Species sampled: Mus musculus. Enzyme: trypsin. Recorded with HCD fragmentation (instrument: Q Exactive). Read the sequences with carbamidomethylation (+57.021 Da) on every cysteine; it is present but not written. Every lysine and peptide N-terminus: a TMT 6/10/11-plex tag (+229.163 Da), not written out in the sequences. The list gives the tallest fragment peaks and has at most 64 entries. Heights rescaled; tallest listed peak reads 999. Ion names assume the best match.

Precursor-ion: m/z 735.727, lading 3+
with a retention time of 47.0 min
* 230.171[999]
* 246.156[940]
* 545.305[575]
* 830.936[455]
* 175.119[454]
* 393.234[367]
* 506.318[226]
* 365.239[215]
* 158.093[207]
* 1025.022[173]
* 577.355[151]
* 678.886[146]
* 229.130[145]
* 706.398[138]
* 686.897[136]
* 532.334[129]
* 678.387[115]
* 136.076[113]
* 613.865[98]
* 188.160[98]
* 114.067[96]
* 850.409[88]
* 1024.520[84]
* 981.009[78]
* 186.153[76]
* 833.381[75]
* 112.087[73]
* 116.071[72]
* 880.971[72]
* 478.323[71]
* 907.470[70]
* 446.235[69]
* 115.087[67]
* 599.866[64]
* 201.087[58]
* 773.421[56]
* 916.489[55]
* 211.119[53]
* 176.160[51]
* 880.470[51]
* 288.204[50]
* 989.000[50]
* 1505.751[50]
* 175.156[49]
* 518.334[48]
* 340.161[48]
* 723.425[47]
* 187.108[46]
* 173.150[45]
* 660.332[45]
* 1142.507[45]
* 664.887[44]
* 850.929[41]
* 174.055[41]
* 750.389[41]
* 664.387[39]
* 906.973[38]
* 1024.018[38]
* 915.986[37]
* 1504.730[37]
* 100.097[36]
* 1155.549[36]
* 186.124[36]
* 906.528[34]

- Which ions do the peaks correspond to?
  imm. R-NH3 at 112.087 | imm. Y at 136.076 | y1-NH3 at 158.093 | y1 at 175.119 | AE internal at 201.087 | y2-NH3 at 229.130 | tag ion at 230.171 | y2 at 246.156 | a1 at 365.239 | b1 at 393.234 | y4 at 446.235 | a2 at 478.323 | b2 at 506.318 | b5^2 at 532.334 | y5 at 545.305 | b3 at 577.355 | b6^2 at 613.865 | y6 at 660.332 | b7^2 at 678.387 | b7^2 M+1 at 678.886 | b4 at 706.398 | y10^2 at 750.389 | b8^2 at 773.421 | b9^2 at 830.936 | y7-NH3 at 833.381 | y7 at 850.409 | b10^2 at 880.470 | b10^2 M+1 at 880.971 | y13^2 at 906.973 | b11-NH3^2 at 907.470 | b11^2 at 915.986 | b11^2 M+1 at 916.489 | y9 at 1142.507

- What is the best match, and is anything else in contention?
  * YLAEKYEW(kyn)DVAEAR [90%]

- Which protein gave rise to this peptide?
  Elongation factor 2 (Eef2, P58252), residues 634 to 647.